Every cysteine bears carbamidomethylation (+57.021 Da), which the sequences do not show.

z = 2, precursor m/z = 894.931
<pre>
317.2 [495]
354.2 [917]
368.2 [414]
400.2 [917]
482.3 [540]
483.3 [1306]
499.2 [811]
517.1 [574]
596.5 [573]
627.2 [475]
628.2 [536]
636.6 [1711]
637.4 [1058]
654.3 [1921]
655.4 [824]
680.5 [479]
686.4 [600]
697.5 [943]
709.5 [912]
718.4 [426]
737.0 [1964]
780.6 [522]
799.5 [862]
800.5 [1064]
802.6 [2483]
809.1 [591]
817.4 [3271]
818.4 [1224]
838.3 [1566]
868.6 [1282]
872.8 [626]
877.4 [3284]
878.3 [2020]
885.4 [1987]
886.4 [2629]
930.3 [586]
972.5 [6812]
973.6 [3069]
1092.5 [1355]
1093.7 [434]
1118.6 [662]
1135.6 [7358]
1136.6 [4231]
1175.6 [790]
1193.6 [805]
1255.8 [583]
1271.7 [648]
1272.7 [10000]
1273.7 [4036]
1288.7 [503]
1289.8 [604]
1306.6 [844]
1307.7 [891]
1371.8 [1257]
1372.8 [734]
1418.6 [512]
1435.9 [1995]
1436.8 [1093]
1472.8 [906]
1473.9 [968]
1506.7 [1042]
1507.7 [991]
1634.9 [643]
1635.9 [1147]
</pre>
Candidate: NAMTVHYSGMTLEAQK[Label:13C(6)15N(2)]
Probability correct: 0.99
Mods: a heavy SILAC label on K16
Monoisotopic mass: 1787.8426 Da
Matched intensity: 75%
Source protein: Formate dehydrogenase (NWMN_0121, A0A0H3KDH5)
Organism: Staphylococcus aureus
Measured neutral mass: 1787.847 Da
Stretches of unproven order: G9-M10
Assigned peaks: 1272.7 = y11, 1135.6 = y10, 972.5 = y9, 1136.6 = y10 M+1, 1273.7 = y11 M+1, 817.4 = b7, 973.6 = y9 M+1, 802.6 = y14(2+), 885.4 = y8, 737.0 = y13(2+), 654.3 = b6, 838.3 = y15(2+), 1092.5 = b10, 483.3 = y4, 1371.8 = y12, 818.4 = b7 M+1, 800.5 = b7-NH3, 1506.7 = b14, 1507.7 = b14 M+1, 1473.9 = y13 M+1, 697.5 = y6, 354.2 = y3, 400.2 = b4-H2O, 1472.8 = y13, 799.5 = b7-H2O, 1306.6 = b12, 655.4 = b6 M+1, 499.2 = b5-H2O, 1193.6 = b11, 1175.6 = b11-H2O, 1372.8 = y12 M+1, 1118.6 = y10-NH3, 1634.9 = b15, 686.4 = y12(2+), 1255.8 = y11-NH3, 596.5 = y5, 1418.6 = b13-NH3, 1288.7 = b12-H2O, 317.2 = b3, 680.5 = y6-NH3, 1093.7 = b10 M+1, 718.4 = b13(2+)

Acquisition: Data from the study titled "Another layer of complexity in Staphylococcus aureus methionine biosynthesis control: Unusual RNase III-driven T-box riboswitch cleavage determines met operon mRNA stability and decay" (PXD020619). The sample material stems from Staphylococcus aureus subsp. aureus str. Newman. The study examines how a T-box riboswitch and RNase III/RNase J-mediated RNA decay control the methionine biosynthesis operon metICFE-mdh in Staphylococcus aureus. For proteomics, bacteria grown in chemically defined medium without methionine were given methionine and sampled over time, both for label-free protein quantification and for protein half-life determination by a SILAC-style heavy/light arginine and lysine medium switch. Sample conditions: strain: Newman; material: cells; medium: chemically defined medium without methionine; treatment: methionine addition after methionine deprivation; dose: 10 mM methionine. The protein sample was treated with trypsin for digestion. Low-resolution MS/MS; allow 0.5 m/z on fragment masses.